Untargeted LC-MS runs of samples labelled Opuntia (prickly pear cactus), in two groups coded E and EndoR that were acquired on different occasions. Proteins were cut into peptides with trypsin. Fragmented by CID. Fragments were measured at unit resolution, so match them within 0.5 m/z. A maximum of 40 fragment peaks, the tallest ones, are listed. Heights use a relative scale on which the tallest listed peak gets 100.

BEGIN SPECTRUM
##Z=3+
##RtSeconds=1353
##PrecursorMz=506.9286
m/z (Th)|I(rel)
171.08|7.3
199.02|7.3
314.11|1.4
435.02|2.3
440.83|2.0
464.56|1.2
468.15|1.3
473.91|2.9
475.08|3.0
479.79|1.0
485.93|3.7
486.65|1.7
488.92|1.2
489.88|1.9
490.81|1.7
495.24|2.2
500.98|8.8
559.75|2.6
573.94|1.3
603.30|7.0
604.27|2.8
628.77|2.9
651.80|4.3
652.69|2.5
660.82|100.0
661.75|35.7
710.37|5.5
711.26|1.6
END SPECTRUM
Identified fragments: 660.82 [y11++] | 500.98 [parent-H2O+++] | 171.08 [a2] | 199.02 [b2] | 603.30 [y10++] | 710.37 [y12++] | 651.80 [y11-H2O++] | 559.75 [y9++]
Possible peptides:
1. VVDSM[Oxidation]TNNLRPTR [firm, 99%]
Modified residues: oxidation on M5; Chemical formula: C61H107N21O22S; Calculated mass: 1517.7620 Da; Backbone bonds with an ion: 4 of 12; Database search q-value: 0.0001; Observed mass: 1517.764 Da